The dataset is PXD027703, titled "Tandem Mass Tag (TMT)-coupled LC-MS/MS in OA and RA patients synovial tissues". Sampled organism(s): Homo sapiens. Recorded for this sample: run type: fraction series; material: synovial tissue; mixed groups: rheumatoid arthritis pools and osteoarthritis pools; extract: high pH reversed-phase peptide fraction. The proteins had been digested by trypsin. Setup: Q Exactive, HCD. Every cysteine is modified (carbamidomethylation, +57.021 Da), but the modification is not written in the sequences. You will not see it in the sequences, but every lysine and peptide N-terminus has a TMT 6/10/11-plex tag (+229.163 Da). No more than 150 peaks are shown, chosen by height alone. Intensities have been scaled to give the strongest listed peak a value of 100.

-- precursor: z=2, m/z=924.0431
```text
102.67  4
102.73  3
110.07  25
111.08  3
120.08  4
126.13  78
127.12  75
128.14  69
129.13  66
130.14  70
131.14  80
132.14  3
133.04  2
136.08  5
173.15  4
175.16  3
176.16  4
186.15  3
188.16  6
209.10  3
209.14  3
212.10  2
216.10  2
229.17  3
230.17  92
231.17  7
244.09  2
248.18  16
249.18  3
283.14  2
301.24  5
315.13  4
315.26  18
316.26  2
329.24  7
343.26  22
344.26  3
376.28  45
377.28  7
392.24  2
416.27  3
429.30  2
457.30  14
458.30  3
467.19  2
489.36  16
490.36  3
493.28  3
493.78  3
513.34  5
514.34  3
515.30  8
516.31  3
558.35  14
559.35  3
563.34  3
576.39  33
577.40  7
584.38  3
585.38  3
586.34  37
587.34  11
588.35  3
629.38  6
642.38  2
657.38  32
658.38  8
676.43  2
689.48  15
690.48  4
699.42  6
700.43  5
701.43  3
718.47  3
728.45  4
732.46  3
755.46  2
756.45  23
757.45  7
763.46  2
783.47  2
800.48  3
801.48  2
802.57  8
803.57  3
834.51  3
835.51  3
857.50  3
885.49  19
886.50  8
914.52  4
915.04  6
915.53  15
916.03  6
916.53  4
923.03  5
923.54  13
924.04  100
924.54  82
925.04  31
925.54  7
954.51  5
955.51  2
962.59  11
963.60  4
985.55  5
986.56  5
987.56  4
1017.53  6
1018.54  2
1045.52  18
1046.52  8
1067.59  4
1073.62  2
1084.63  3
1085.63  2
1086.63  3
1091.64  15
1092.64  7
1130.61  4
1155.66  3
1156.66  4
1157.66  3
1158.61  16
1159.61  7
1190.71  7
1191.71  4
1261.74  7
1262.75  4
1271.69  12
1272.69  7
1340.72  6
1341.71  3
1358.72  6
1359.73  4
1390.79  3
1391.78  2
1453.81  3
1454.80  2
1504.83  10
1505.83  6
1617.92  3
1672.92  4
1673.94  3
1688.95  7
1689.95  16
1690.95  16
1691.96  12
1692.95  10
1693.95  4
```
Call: INEAVECLLSLK
Probability: 0.99
Mods: only the fixed ones; Calculated monoisotopic mass: 1846.0640 Da; Mass error: +4.2 ppm; Bond coverage: 11 of 11; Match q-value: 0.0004; Protein: Bifunctional glutamate/proline--tRNA ligase (EPRS1, P07814)
Ions assigned:
mz,ion
376.28,y1
489.36,y2
576.39,y3
689.48,y4
802.57,y5
962.59,y6
1091.64,y7
1190.71,y8
1261.74,y9
1390.79,y10
1504.83,y11
343.26,b1
457.30,b2
586.34,b3
657.38,b4
756.45,b5
885.49,b6
1045.52,b7
1158.61,b8
1271.69,b9
1358.72,b10
1073.62,y7-18
1340.72,b10-18
1453.81,b11-18
315.26,a1
429.30,a2
558.35,a3
629.38,a4
728.45,a5
857.50,a6
1017.53,a7
1130.61,a8
915.04,prec-18(2+)
915.53,prec-17(2+)
924.04,prec(2+)
216.10,internal NE-28
244.09,internal NE
315.13,internal NEA
133.04,immonium C(cam)
230.17,whole tag
126.13,reporter ion
127.12,reporter ion
128.14,reporter ion
129.13,reporter ion
130.14,reporter ion
131.14,reporter ion
132.14,reporter ion+i
231.17,whole tag+i
316.26,a1+i
344.26,b1+i
377.28,y1+i
458.30,b2+i
490.36,y2+i
559.35,a3+i
577.40,y3+i
587.34,b3+i
588.35,b3+2i
658.38,b4+i
690.48,y4+i
757.45,b5+i
803.57,y5+i
886.50,b6+i
916.03,prec-17(2+)+i
916.53,prec-17(2+)+2i
924.54,prec(2+)+i
925.04,prec(2+)+2i
963.60,y6+i
1018.54,a7+i
1046.52,b7+i
1092.64,y7+i
1159.61,b8+i
1191.71,y8+i
1262.75,y9+i
1272.69,b9+i
1359.73,b10+i
1454.80,b11-18+i
1505.83,y11+i